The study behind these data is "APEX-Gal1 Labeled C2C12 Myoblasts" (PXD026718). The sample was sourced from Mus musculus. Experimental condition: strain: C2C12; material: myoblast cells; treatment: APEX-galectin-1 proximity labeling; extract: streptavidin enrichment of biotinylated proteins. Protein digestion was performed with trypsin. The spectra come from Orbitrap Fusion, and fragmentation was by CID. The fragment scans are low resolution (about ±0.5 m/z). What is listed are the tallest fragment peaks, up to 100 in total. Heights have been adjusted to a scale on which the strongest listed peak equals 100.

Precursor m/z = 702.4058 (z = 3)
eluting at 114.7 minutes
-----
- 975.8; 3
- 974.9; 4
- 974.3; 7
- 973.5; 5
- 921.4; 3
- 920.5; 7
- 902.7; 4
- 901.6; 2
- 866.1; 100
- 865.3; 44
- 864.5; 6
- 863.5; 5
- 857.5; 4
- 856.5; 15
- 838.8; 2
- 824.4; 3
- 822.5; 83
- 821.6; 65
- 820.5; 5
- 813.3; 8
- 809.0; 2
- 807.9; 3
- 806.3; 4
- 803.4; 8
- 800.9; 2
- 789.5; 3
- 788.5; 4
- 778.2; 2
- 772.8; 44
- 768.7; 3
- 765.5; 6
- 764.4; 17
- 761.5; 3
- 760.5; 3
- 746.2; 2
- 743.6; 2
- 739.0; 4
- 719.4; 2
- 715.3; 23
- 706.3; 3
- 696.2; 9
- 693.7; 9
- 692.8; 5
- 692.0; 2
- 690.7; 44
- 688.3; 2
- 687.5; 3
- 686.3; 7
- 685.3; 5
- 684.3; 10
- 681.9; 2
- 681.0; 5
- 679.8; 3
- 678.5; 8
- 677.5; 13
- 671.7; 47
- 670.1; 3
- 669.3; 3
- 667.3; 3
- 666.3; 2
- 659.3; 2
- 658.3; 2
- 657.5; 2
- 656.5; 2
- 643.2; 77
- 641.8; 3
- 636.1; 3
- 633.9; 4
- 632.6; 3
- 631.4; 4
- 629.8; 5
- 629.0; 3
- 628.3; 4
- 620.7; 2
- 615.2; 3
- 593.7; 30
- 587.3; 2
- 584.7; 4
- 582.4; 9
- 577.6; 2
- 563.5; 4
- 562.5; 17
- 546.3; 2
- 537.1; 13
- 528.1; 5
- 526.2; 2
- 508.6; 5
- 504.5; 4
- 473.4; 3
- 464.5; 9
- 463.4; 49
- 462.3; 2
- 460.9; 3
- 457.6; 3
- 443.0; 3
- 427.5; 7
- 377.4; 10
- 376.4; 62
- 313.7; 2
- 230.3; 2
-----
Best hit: K(tmt)ADIGVAMGIVGSDVSK(tmt)
Posterior probability: 0.95
Also possible: (tmt)-KADIGVAMGIVGSDVSK(tmt) - 0.05
The site of the modification is ambiguous.
Modified residues: a TMT 6/10/11-plex tag on K1 and a TMT 6/10/11-plex tag on K17
Formula: C86[13C]8H163N21[15N]2O28S
Theoretical neutral mass: 2104.1968 Da
Error: -0.6 ppm
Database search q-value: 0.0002
Protein: Sodium/potassium-transporting ATPase subunit alpha-1 (Atp1a1, Q8VDN2)
Protein's organism: Mus musculus
Residues the ladder does not order: K1-I4, G5-I10
Annotation, assuming the first: 643.2 = b11++; 821.6 = y6; 376.4 = y1; 463.4 = y2; 671.7 = b12++; 772.8 = b14++; 593.7 = b10++; 715.3 = b13++; 562.5 = y3; 856.5 = b16-H2O++; 677.5 = y4; 537.1 = b9++ or y9-H2O++; 377.4 = y1 iso1; 464.5 = y2 iso1; 813.3 = b15-H2O++; 678.5 = y4 iso1; 920.5 = y7; 563.5 = y3 iso1; 921.4 = y7 iso1; 657.5 = b4